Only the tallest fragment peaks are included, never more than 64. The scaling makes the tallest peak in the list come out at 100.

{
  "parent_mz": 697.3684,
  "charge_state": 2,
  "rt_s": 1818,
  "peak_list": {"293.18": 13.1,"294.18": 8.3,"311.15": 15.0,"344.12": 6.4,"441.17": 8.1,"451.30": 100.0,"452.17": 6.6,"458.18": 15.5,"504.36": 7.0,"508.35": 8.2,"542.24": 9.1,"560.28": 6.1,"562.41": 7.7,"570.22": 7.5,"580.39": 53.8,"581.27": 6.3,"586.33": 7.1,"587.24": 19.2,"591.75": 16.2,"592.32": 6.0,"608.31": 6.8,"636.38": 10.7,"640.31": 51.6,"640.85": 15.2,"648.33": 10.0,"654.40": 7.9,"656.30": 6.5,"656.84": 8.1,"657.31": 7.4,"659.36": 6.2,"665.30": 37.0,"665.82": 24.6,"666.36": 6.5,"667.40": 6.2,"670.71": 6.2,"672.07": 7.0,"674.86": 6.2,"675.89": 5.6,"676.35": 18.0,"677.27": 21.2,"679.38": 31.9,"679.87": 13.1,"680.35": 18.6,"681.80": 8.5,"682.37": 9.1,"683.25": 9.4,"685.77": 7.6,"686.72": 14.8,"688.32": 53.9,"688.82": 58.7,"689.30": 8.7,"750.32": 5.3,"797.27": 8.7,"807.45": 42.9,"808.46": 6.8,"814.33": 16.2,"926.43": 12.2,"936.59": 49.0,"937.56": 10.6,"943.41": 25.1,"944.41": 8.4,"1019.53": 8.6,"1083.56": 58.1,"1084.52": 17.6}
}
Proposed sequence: NPVM[Oxidation]ELNEK[TMTpro]
Confidence: firm
PTMs: oxidation on M4 and a TMTpro tag on K9; Molecular formula: C53[13C]7H101N13[15N]2O20S; Precursor mass error: -1.5 ppm; Bond coverage: 7 of 8; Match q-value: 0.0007
Peak assignments:
y1	451.30
y2	580.39
y4	807.45
y5	936.59
y6	1083.56
y6^2	542.24
y7^2	591.75
y8^2	640.31
b3	311.15
b4	458.18
b5	587.24
b7	814.33
b8	943.41
y2-18	562.41
y3-18	676.35
y3-17	677.27
b3-18	293.18
b4-17	441.17
b5-17	570.22
b6-18	682.37
b6-17	683.25
b7-17	797.27
b8-17	926.43
p-18^2	688.82
y1 isotope	452.17
y2 isotope	581.27
y4 isotope	808.46
y5 isotope	937.56
b8 isotope	944.41
y6 isotope	1084.52

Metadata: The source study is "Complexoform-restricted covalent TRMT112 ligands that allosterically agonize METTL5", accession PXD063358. The sample material stems from Homo sapiens. Peptides were generated by digestion with trypsin. The technique used to fragment the peptides was CID. Low-resolution MS/MS; allow 0.5 m/z on fragment masses.